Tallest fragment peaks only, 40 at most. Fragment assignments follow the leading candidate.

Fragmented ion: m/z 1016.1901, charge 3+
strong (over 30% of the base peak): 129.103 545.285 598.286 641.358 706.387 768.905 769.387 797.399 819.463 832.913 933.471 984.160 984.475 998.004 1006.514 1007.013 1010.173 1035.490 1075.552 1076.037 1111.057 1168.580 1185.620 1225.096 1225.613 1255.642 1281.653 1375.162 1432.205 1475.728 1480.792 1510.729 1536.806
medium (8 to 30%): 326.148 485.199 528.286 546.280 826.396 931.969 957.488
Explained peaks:
706.387	y6
819.463	y7
1168.580	y10
1255.642	y11
1536.806	y14
768.905	y14(2+)
528.286	b6
641.358	b7
1185.620	b12
1510.729	b16
129.103	y1-18
1010.173	precursor-18(3+)
326.148	int(NPGG)
Sequence: GGKVDALTITDNPGGNPAISADYLGM[+15.9949]EILK
ID confidence: 90%
PTMs: oxidation on M26
Molecular formula: C132H216N34O46S
Calculated monoisotopic mass: 3045.5329 Da
Backbone bonds with an ion: 8 of 29
Protein: Methylenetetrahydrofolate reductase (DEACI_0514, A0A8S0X389)
Residues: 45-74
Order taken from the database: G1-A6, T8-N12, P13-N16, P17-I19, A21-Y23, G25-K30

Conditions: The sample was sourced from Acididesulfobacillus acetoxydans. Experimental condition: strain: DSM 29876; material: cells; medium: anoxic basal medium with glycerol and yeast extract; time: mid-exponential phase; treatment: sulfate as electron acceptor (20 mM sulfate). enzyme=trypsin. MS/MS on Orbitrap Exploris 480, fragmentation by HCD.